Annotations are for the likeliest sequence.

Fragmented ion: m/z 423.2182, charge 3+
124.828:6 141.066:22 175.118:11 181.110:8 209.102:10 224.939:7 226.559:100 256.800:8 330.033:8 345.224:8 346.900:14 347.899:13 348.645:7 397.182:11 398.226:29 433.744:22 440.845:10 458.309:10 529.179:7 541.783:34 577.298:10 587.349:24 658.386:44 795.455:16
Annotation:
m/z 175.12: y1
m/z 181.11: int(AH-CO)
m/z 209.10: int(AH)
m/z 345.22: y3
m/z 398.23: y7++
m/z 433.74: y8++
m/z 458.31: y4
m/z 541.78: y10++
m/z 577.30: y11++
m/z 587.35: y5
m/z 658.39: y6
m/z 795.46: y7
Leading candidate: GGASEAHAELVAR
Match confidence: very high
Modifications: none
Calculated monoisotopic mass: 1266.6317 Da
Error: +0.9 ppm
Bonds covered: 9 of 12
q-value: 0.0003
Protein match: M18 family aminopeptidase (SAMN02745226_00686, A0A1M7SBR1)
Position in protein: 360-372
Protein's organism: Fervidobacterium gondwanense
Measured neutral mass: 1266.633 Da
Residues whose order the peaks leave open: S4-E5, V11-A12

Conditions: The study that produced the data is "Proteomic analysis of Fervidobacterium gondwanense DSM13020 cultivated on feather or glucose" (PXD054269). Species of origin: Fervidobacterium gondwanense DSM 13020. Sample conditions: strain: DSM 13020; genome: CP126501. For digestion, trypsin was used. Acquisition was done on Orbitrap Exploris 480.